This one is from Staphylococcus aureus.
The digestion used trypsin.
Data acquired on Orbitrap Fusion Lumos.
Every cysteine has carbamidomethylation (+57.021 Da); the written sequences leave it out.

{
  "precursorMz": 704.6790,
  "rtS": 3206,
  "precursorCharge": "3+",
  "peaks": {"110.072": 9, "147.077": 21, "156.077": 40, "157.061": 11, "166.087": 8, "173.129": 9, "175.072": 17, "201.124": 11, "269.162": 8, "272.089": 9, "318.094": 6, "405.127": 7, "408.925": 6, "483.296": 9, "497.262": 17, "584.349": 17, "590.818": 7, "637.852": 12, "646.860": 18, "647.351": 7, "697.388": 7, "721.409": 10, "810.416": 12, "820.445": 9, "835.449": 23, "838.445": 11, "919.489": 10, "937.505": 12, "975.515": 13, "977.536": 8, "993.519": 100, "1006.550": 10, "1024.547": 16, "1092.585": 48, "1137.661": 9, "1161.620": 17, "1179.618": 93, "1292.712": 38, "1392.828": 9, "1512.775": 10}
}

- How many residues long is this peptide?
  The peptide has 21 residues.

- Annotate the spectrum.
  H immonium: 110.072
a2: 147.077
y1: 156.077
b2-H2O: 157.061
internal-TV-CO: 173.129
b2: 175.072
internal-TV: 201.124
y2: 269.162
b3-H2O: 272.089
internal-SDD: 318.094
b4: 405.127
y4: 483.296
y10(2+): 497.262
y5: 584.349
y13-H2O(2+): 637.852
y13(2+): 646.860
y6: 721.409
y8: 835.449
y10-H2O: 975.515
y10: 993.519
y11: 1092.585
y12-H2O: 1161.620
y12: 1179.618
y13: 1292.712

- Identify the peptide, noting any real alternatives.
  1. SSDDNTTVLSVGTGGHTLTLH | 99%

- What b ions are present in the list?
  b2 and b4.

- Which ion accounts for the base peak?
  Ion: y10. m/z: 993.519. Corresponds to the last 10 residues (GTGGHTLTLH), charge 1+.

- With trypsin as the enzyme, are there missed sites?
  No, none.

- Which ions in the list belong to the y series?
  y1, y2, y4, y5, y6, y8, y10, y11, y12 and y13.